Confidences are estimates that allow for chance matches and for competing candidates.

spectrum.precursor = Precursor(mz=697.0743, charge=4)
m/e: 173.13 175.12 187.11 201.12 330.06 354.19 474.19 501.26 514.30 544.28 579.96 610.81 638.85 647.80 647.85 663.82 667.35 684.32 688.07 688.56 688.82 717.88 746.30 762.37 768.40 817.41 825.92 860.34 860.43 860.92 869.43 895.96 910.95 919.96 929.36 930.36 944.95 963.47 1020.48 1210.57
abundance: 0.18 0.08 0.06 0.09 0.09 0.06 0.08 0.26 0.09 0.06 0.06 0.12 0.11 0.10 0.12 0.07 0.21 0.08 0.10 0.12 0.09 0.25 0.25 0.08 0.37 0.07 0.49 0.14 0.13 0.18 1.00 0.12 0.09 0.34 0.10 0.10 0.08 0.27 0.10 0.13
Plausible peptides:
1. RQS[+79.9663]FFNSTSDTTLSRDETSLKER: 0.99
Mods: phosphorylation on S3
Formula: C112H182N35O46P
Error: -1.3 ppm
Share of listed intensity explained: 77%
Bond coverage: 10 of 22
Measured neutral mass: 2784.268 Da
Stretches of unproven order: R1-F5, S14-E22
Peak assignments:
m/z 175.12: y1
m/z 610.81: y10++
m/z 667.35: y11++
m/z 717.88: y12++
m/z 768.40: y13++
m/z 825.92: y14++
m/z 869.43: y15++
m/z 579.96: y15+++
m/z 919.96: y16++
m/z 963.47: y17++
m/z 1020.48: y18++
m/z 746.30: b5
m/z 860.34: b6
m/z 474.19: b7++
m/z 860.43: y15-H2O++
m/z 860.92: y15-NH3++
m/z 910.95: y16-H2O++
m/z 354.19: b3-H3PO4
m/z 501.26: b4-H3PO4
m/z 762.37: b6-H3PO4
m/z 929.36: b7-H2O
m/z 173.13: internal-LS-CO
m/z 201.12: internal-LS
m/z 930.36: b7-H2O isotope

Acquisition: The study's record names Saccharomyces cerevisiae and Homo sapiens. The sample: extract: phosphopeptides (Fe(III)-IMAC enrichment). What were the spectra measured on? Orbitrap Fusion Lumos.